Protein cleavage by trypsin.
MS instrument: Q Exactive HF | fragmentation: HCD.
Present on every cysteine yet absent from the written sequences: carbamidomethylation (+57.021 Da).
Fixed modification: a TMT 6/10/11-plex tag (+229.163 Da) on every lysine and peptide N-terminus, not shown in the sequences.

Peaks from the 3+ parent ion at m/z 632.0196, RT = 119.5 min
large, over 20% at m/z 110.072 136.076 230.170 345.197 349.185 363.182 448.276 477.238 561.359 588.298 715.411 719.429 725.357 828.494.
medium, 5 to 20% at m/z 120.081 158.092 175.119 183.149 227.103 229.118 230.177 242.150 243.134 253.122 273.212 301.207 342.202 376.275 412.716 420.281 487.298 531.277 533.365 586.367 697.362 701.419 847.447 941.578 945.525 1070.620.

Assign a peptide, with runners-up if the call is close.
DWGHVELLEVLQAR
Chance of being right: 0.99

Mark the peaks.
  110.072 Imm-H
  588.298 b3
  363.182 b4^2
  230.170 tag ion
  725.357 b4
  477.238 b6^2
  345.197 b1
  715.411 y6
  828.494 y7
  586.367 y5
  175.119 y1
  697.362 a4
  941.578 y8
  1070.620 y9
  243.134 internal EL
  531.277 b2
  229.118 internal VE
  342.202 internal VEL
  412.716 b5^2
  242.150 internal LQ
  487.298 y4
  158.092 y1-NH3

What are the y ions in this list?
y1, y4, y5, y6, y7, y8 and y9.

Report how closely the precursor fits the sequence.
Calculated m/z 632.0177 implies an error of +3.1 ppm.

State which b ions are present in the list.
b1, b2, b3, b4, b5 and b6.